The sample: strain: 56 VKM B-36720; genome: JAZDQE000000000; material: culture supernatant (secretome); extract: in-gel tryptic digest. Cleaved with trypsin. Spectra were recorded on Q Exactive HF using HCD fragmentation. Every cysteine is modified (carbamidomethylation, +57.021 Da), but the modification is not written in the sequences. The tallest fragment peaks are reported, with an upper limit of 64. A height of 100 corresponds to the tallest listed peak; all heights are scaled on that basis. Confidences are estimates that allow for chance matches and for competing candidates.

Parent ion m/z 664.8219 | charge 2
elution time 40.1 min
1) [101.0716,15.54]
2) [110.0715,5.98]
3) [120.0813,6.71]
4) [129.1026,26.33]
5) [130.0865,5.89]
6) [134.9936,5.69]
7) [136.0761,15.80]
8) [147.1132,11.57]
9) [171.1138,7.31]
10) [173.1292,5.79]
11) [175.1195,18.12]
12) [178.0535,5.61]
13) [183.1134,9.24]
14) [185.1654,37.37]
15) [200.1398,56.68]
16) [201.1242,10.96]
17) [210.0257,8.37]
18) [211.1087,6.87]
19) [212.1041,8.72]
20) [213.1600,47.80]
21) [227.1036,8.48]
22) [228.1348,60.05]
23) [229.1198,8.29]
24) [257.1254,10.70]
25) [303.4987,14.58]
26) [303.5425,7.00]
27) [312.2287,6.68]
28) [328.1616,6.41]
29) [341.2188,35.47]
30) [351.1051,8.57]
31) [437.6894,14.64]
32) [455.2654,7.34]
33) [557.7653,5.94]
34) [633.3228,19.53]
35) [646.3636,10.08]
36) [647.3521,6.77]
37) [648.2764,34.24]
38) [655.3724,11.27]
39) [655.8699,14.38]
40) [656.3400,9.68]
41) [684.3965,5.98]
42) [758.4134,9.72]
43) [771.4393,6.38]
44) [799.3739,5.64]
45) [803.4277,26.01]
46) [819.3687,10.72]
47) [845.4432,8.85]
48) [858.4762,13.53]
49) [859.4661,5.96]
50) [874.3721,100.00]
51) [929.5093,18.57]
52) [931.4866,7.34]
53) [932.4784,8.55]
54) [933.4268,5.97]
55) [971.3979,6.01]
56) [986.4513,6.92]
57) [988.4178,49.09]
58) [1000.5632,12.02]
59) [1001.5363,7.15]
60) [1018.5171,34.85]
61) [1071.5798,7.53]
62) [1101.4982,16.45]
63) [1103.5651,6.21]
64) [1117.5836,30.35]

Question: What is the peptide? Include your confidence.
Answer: NLLNPEPESCR - confident

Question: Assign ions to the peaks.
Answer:
- 175.1195: y1+
- 648.2764: y5+
- 874.3721: y7+
- 437.6894: y7++
- 988.4178: y8+
- 1101.4982: y9+
- 228.1348: b2+
- 341.2188: b3+
- 455.2654: b4+
- 971.3979: y8-NH3+
- 211.1087: b2-NH3+
- 200.1398: a2+

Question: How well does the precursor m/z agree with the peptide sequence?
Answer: The theoretical value, m/z 664.8168, yields a relative error of +7.7 ppm.

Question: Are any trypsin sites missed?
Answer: Missed cleavages: none.

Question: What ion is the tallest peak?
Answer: The peak at m/z 874.3721 belongs to y7+, i.e. the last 7 residues (PEPESCR), charge 1+.